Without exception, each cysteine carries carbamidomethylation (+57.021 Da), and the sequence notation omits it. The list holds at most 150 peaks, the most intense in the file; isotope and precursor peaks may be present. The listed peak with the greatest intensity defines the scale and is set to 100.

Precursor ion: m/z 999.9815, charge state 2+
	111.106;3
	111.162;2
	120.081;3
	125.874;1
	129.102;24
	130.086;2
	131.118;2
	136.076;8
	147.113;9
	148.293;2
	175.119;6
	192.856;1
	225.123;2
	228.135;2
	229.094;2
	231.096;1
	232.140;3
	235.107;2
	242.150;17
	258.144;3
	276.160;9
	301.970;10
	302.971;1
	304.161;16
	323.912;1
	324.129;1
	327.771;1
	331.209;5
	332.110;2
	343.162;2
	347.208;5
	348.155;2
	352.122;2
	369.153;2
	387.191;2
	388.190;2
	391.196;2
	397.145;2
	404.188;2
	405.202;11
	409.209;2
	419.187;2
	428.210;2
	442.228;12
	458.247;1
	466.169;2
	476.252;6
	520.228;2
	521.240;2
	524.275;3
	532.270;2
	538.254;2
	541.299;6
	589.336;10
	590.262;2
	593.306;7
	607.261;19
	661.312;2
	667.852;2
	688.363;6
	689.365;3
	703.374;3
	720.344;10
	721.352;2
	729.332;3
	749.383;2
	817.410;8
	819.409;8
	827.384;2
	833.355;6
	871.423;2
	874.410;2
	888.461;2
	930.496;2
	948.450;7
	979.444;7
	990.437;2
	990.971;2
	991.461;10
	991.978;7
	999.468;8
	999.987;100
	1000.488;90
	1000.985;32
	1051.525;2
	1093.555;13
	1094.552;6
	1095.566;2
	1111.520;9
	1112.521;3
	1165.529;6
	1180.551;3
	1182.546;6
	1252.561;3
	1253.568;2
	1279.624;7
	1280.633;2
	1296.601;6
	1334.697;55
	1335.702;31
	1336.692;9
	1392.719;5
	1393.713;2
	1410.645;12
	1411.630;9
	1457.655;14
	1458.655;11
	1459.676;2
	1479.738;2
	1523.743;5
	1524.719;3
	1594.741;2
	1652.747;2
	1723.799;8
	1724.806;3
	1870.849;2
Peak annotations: parent 2+ 999.987, parent 2+ isotope 1000.488, parent 2+ 2nd isotope 1000.985, y1-H2O 129.102, y5 607.261, y12 1410.645, y3 405.202, b5 589.336, y6 720.344, parent-NH3 2+ 991.461, y2 276.160, y9 1111.520, y1 147.113, b15 1723.799, immonium Y 136.076, b7 817.410, y7 819.409, b11 1279.624, y8 948.450, y10-NH3 1165.529, y11 1296.601, b12-NH3 2+ 688.363, y10 1182.546, b4 476.252, b12 1392.719, b3 347.208, y13 1523.743, b15 isotope 1724.806, y2-H2O 258.144, b6 703.374, y9 isotope 1112.521, b10 1180.551, immonium F 120.081, y4 520.228, b11 isotope 1280.633, y3-H2O 387.191, int FAE 348.155, y14 1652.747, parent-H2O 2+ 990.971, int IN 228.135, b9 1051.525, int AY 235.107, y16 1870.849, int SDE 332.110, b13 1479.738, b8 888.461, y6 isotope 721.352, b8-NH3 871.423, b12 isotope 1393.713, y1-NH3 130.086, int NN 229.094, b4-H2O 458.247
Match: KFAEINNAYEVLSDEEK
Certainty: good, 90%
Calculated mass: 1997.9582 Da; Precursor error: -4.9 ppm; Explained intensity: 59%; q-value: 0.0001; Organism: Arabidopsis thaliana; Measured neutral mass: 1997.948 Da; Order not shown by the fragments: F2-A3

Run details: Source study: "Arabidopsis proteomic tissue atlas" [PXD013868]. The sample originates from Arabidopsis thaliana. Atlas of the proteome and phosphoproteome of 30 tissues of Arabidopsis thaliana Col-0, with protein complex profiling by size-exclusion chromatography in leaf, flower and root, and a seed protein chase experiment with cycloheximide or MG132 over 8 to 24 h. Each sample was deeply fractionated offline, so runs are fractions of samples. Experimental condition: strain: Columbia-0; genotype: wild type. Protease: trypsin. Peptides were fragmented with HCD and the spectra were recorded on Q Exactive HF.